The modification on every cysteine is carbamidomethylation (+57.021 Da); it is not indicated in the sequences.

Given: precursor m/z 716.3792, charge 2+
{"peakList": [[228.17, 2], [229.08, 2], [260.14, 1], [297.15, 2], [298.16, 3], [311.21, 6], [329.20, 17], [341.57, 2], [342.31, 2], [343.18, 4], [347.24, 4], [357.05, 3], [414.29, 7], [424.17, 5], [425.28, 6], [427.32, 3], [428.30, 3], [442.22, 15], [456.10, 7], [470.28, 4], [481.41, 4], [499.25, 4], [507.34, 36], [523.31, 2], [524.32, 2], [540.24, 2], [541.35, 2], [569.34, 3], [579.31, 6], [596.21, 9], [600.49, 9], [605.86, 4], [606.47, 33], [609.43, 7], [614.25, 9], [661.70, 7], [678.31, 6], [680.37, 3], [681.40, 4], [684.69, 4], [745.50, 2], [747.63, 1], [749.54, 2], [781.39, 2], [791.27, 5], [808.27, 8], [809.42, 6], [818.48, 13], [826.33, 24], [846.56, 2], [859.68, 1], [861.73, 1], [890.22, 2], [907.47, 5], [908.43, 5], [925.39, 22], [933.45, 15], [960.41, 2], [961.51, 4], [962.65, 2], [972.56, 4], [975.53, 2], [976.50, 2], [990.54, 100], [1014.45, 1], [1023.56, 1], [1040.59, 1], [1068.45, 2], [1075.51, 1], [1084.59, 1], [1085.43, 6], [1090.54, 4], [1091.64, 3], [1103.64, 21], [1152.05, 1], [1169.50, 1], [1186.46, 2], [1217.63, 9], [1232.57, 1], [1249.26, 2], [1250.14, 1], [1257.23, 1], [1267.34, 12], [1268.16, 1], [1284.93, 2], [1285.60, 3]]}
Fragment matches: 311.21 (b3-H2O); 329.20 (b3); 347.24 (y3); 414.29 (a4); 424.17 (b4-H2O); 425.28 (b4-NH3); 442.22 (b4); 481.41 (b5-H2O); 499.25 (b5); 507.34 (y4); 596.21 (b6-H2O); 600.49 (y11-H2O++); 606.47 (y5); 609.43 (y11++); 614.25 (b6); 808.27 (b8-H2O); 818.48 (y7); 826.33 (b8); 907.47 (b9-H2O); 925.39 (b9); 933.45 (y8); 972.56 (y9-H2O); 990.54 (y9); 1068.45 (b10-NH3); 1085.43 (b10); 1103.64 (y10); 1186.46 (b11); 1217.63 (y11); 1285.60 (b12)
Putative peptide: (ac)-TANIGDVIVCTVK (confidence 0.80)
Observed mass: 1430.744 Da

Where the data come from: The sample was obtained from Bacillus subtilis subsp. subtilis str. 168. Recorded for this sample: strain: 168; material: cells; medium: LB; extract: anti-FLAG affinity pull-down, in-gel tryptic digest. The proteins underwent trypsin digestion. Recorded on Q Exactive Plus. Fragment m/z values are accurate only to about 0.5.